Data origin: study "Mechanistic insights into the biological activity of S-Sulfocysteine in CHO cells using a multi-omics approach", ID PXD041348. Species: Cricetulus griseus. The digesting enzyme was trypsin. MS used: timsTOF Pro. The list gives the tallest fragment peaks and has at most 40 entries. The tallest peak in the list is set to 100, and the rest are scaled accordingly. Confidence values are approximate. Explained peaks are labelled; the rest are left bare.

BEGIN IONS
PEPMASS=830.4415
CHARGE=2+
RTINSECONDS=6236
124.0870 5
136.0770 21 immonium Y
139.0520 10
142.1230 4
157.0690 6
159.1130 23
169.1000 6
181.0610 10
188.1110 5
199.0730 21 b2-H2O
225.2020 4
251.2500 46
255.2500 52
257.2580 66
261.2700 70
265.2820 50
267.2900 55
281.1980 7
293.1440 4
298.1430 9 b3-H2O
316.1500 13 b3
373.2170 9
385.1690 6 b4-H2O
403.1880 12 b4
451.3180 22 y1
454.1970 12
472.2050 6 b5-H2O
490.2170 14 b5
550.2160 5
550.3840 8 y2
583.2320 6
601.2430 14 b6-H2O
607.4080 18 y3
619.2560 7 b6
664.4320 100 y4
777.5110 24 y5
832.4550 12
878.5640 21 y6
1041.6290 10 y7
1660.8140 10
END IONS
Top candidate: (ac)-SSVSSEYTIGGVK(tmtpro)
Probability correct: 99%
Competing matches: none in contention
Chemical formula: C66[13C]7H119N15[15N]2O26; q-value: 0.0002; Precursor neutral mass: 1658.868 Da; Residues the ladder does not order: S1-V3